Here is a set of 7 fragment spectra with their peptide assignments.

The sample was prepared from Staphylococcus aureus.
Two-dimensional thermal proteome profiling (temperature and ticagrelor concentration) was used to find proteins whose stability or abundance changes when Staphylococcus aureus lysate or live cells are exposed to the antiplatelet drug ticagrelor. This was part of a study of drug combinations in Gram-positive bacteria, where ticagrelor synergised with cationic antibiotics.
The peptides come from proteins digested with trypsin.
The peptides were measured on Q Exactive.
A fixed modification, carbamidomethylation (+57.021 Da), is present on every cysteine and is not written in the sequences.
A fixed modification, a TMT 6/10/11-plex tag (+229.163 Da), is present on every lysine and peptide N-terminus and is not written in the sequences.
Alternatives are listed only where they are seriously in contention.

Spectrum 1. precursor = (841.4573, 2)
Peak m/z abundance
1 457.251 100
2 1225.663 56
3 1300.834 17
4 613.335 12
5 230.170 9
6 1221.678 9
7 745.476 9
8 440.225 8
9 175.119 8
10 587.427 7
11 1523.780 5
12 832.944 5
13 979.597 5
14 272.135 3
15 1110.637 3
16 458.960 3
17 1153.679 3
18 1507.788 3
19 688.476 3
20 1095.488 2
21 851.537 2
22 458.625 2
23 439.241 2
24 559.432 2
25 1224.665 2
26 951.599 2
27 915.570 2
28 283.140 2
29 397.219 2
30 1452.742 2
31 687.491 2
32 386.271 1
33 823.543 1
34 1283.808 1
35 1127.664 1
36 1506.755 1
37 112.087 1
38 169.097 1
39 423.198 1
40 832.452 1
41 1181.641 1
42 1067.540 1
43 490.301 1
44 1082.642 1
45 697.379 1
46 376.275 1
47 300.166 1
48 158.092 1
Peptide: KTYQMDPANR, probability 99%
Fragment annotation: Imm-R-NH3 at 112.087, y1-NH3 at 158.092, internal PA at 169.097, y1 at 175.119, cleaved tag at 230.170, y2-NH3 at 272.135, internal PAN at 283.140, y4-H2O at 439.241, y4-NH3 at 440.225, y4 at 457.251, a1 at 559.432, b1 at 587.427, b6^2 at 613.335, b2 at 688.476, b8^2 at 697.379, a3 at 823.543, prec-H2O^2 at 832.452, prec-NH3^2 at 832.944, b3 at 851.537, a4 at 951.599, b4 at 979.597, a5 at 1082.642, y9 at 1095.488, b5 at 1110.637, b6 at 1225.663, b9 at 1507.788

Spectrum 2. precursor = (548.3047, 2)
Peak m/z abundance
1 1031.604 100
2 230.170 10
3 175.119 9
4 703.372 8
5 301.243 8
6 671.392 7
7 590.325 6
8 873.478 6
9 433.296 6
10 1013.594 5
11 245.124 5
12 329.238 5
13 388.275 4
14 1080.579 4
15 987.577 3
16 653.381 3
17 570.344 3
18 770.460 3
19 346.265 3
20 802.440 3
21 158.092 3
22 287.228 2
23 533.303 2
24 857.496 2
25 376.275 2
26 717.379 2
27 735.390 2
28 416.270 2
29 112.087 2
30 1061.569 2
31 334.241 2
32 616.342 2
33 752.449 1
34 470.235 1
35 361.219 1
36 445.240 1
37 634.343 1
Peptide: VSM(+15.99)ATVSR, probability 99%
From protein: Catabolite control protein A (ccpA, P67655)
Fragment annotation: Imm-R-NH3 at 112.087, y1-NH3 at 158.092, y1 at 175.119, cleaved tag at 230.170, y2-NH3 at 245.124, a1 at 301.243, b1 at 329.238, y3 at 361.219, a2 at 388.275, b2 at 416.270, y4-NH3 at 445.240, y5 at 533.303, b4-CH4SO at 570.344, y6-CH4SO at 616.342, b4 at 634.343, b5-CH4SO at 671.392, y7-CH4SO at 703.372, b5-H2O at 717.379, b5 at 735.390, b6-CH4SO at 770.460, b7-CH4SO at 857.496

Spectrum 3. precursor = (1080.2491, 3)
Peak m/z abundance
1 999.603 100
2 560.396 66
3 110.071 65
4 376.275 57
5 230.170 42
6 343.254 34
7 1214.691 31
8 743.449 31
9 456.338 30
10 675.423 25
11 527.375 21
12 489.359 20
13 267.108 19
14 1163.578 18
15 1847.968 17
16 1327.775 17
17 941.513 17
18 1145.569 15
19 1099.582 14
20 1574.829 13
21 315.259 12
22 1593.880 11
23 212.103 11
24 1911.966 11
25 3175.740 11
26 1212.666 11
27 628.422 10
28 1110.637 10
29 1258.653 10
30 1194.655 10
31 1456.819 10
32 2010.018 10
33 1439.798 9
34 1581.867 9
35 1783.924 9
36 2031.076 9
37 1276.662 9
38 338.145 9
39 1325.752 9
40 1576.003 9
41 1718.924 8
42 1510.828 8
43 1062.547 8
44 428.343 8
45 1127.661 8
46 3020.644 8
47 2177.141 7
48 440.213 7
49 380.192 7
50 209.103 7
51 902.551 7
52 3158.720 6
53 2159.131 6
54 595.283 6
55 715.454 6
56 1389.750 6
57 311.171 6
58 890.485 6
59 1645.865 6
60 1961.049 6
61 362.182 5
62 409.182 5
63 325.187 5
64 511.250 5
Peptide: LIATDM(+15.99)DGTLLNAAHEISQPNIDAIK, probability 99%
Fragment annotation: Imm-H at 110.071, internal AH at 209.103, internal PN at 212.103, cleaved tag at 230.170, internal HE at 267.108, a1 at 315.259, internal PNI at 325.187, internal AHE at 338.145, b1 at 343.254, internal HEI-H2O at 362.182, y1 at 376.275, internal HEI at 380.192, internal AAHE at 409.182, a2 at 428.343, internal PNID at 440.213, b2 at 456.338, y2 at 489.359, internal PNIDA at 511.250, b3 at 527.375, y3 at 560.396, b4 at 628.422, y4 at 675.423, a5 at 715.454, b5 at 743.449, b6 at 890.485, y6 at 902.551, b7-CH4SO at 941.513, y7 at 999.603, b9-CH4SO at 1099.582, y8-NH3 at 1110.637, y8 at 1127.661, b9-H2O at 1145.569, b9 at 1163.578, b10-CH4SO at 1212.666, y9 at 1214.691, b10-H2O at 1258.653, b10 at 1276.662, b11-CH4SO at 1325.752, y10 at 1327.775, b11 at 1389.750, y11-NH3 at 1439.798, y11 at 1456.819, b13-CH4SO at 1510.828, b13 at 1574.829, b14-CH4SO at 1581.867, y12 at 1593.880, b14 at 1645.865, y14-NH3 at 1718.924, b16-CH4SO at 1847.968, b16 at 1911.966, b17-CH4SO at 1961.049

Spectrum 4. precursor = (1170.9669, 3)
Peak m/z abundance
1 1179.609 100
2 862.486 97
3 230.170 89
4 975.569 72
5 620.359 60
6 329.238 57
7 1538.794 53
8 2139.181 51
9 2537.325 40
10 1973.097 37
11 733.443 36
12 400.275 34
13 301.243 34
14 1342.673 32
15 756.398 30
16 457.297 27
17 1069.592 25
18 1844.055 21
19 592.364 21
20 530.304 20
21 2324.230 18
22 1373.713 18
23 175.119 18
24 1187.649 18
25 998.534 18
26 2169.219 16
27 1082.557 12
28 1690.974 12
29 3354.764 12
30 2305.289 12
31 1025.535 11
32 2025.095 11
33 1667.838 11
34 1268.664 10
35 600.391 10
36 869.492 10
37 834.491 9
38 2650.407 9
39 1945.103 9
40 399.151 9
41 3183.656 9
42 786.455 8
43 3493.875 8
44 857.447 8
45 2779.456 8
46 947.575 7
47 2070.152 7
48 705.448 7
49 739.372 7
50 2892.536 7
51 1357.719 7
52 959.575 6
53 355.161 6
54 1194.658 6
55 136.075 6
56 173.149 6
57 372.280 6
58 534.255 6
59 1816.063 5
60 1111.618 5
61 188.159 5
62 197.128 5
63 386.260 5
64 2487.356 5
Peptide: VAGYIEIPDADIKEPVYPGPATPEQLNR, probability 99%
Fragment annotation: Imm-Y at 136.075, y1 at 175.119, internal PV at 197.128, cleaved tag at 230.170, a1 at 301.243, b1 at 329.238, internal PEQ at 355.161, a2 at 372.280, internal PDAD at 399.151, b2 at 400.275, b3 at 457.297, y4 at 530.304, a4 at 592.364, internal IKE at 600.391, b4 at 620.359, a5 at 705.448, b5 at 733.443, y6-NH3 at 739.372, y6 at 756.398, a6 at 834.491, y7 at 857.447, b6 at 862.486, internal PDADIK at 869.492, a7 at 947.575, b7 at 975.569, y9 at 1025.535, y17^2 at 1069.592, y10 at 1082.557, y11 at 1179.609, b9 at 1187.649, y21^2 at 1268.664, y12 at 1342.673, b11 at 1373.713, y14 at 1538.794, y15 at 1667.838, a13 at 1816.063, b13 at 1844.055, a14 at 1945.103, b14 at 1973.097, y16 at 2025.095, b15 at 2070.152, b16 at 2169.219, y19 at 2324.230

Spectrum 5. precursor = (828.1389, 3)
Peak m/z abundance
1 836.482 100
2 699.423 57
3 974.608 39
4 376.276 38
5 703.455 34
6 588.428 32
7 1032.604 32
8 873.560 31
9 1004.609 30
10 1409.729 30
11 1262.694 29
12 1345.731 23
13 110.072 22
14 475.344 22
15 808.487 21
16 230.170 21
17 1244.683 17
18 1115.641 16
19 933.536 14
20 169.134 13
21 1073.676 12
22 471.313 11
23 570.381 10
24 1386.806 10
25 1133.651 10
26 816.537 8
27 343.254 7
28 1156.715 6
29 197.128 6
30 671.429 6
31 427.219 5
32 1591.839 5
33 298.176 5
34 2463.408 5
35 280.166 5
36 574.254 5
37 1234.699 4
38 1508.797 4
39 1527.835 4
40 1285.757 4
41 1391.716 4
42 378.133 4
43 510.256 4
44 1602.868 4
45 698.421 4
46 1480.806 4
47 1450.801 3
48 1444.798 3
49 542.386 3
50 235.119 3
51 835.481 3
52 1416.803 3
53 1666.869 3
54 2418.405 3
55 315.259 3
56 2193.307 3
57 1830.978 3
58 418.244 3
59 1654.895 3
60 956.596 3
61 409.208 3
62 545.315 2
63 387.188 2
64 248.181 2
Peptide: IQVEHPVTEM(+15.99)VTGIDLVK, probability 99%
Fragment annotation: Imm-H at 110.072, internal PV-CO at 169.134, internal PV at 197.128, cleaved tag at 230.170, internal HP at 235.119, internal PVT-H2O at 280.166, internal PVT at 298.176, a1 at 315.259, b1 at 343.254, y1 at 376.276, internal TEM(+15.99) at 378.133, internal TGID at 387.188, internal PVTE at 427.219, b2 at 471.313, y2 at 475.344, a3 at 542.386, b3 at 570.381, internal PVTEM(+15.99) at 574.254, y3 at 588.428, a4 at 671.429, b4 at 699.423, y4 at 703.455, a5 at 808.487, y5 at 816.537, b5 at 836.482, y6 at 873.560, b6 at 933.536, y7-H2O at 956.596, y7 at 974.608, a7 at 1004.609, b7 at 1032.604, y8 at 1073.676, b8-H2O at 1115.641, b8 at 1133.651, y9-CH4SO at 1156.715, a9 at 1234.699, b9-H2O at 1244.683, b9 at 1262.694, y10-CH4SO at 1285.757, b10-CH4SO at 1345.731, y11-CH4SO at 1386.806, b10-H2O at 1391.716, b10 at 1409.729, b11-CH4SO at 1444.798, y11 at 1450.801, a11 at 1480.806, b11 at 1508.797, b12-H2O at 1591.839, b13-CH4SO at 1602.868, b13 at 1666.869, b15-CH4SO at 1830.978

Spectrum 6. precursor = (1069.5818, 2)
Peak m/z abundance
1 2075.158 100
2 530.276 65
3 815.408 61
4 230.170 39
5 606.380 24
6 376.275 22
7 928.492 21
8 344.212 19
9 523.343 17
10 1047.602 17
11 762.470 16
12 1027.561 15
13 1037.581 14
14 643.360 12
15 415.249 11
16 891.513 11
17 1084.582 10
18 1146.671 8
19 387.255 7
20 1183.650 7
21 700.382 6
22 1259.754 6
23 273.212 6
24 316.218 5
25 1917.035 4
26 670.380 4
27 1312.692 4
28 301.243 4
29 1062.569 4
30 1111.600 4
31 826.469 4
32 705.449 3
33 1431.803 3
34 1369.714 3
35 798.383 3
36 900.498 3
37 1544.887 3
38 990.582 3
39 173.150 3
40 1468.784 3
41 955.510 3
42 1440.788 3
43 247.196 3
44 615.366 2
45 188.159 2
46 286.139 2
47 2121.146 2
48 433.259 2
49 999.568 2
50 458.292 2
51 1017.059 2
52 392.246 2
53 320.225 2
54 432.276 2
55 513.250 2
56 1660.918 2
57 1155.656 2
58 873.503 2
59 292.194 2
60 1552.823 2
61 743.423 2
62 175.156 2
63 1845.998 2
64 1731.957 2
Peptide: NADLGDIVGVEGVM(+15.99)FK, probability 99%
Fragment annotation: cleaved tag at 230.170, internal DLG at 286.139, a1 at 316.218, b1 at 344.212, y1 at 376.275, a2 at 387.255, b2 at 415.249, b3-NH3 at 513.250, y2 at 523.343, b3 at 530.276, y3-CH4SO at 606.380, a4 at 615.366, b4 at 643.360, y3 at 670.380, b5 at 700.382, y4-CH4SO at 705.449, y5-CH4SO at 762.470, b6-NH3 at 798.383, b6 at 815.408, y5 at 826.469, y6-CH4SO at 891.513, a7 at 900.498, b7 at 928.492, y6 at 955.510, y7-CH4SO at 990.582, a8 at 999.568, b8 at 1027.561, prec-CH4SO^2 at 1037.581, y8-CH4SO at 1047.602, b9 at 1084.582, y8 at 1111.600, y9-CH4SO at 1146.671, a10 at 1155.656, b10 at 1183.650, y10-CH4SO at 1259.754, b11 at 1312.692, b12 at 1369.714, y12-CH4SO at 1431.803, a13 at 1440.788, b13 at 1468.784, y13-CH4SO at 1544.887

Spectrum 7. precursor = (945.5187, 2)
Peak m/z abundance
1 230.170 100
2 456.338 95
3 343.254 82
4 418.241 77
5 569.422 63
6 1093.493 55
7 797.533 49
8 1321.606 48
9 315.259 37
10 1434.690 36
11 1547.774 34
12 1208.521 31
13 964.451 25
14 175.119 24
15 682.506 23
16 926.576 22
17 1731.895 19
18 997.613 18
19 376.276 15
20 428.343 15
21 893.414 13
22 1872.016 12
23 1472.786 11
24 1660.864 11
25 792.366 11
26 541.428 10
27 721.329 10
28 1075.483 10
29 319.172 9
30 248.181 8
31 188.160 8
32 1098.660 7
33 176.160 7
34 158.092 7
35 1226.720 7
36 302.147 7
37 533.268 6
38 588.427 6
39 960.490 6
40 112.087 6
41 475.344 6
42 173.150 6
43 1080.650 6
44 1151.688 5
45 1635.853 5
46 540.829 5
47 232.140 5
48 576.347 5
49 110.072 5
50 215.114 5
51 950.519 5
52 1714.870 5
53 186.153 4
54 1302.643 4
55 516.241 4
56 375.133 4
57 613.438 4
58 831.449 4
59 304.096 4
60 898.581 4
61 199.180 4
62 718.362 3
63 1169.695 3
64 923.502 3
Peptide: LLILDEATAGMDVSGR, probability 99%
Fragment annotation: Imm-R-NH3 at 112.087, y1-NH3 at 158.092, y1 at 175.119, y2-NH3 at 215.114, cleaved tag at 230.170, y2 at 232.140, y3-NH3 at 302.147, internal GMD at 304.096, a1 at 315.259, y3 at 319.172, b1 at 343.254, internal AGMD at 375.133, y4 at 418.241, a2 at 428.343, b2 at 456.338, y5-NH3 at 516.241, y5 at 533.268, a3 at 541.428, b3 at 569.422, b4 at 682.506, y7 at 721.329, y8 at 792.366, b5 at 797.533, y9 at 893.414, a6 at 898.581, b6 at 926.576, y10 at 964.451, b7 at 997.613, y11-H2O at 1075.483, b8-H2O at 1080.650, y11 at 1093.493, b8 at 1098.660, b9-H2O at 1151.688, b9 at 1169.695, y12 at 1208.521, b10 at 1226.720, y13 at 1321.606, y14 at 1434.690, b12 at 1472.786, y15 at 1547.774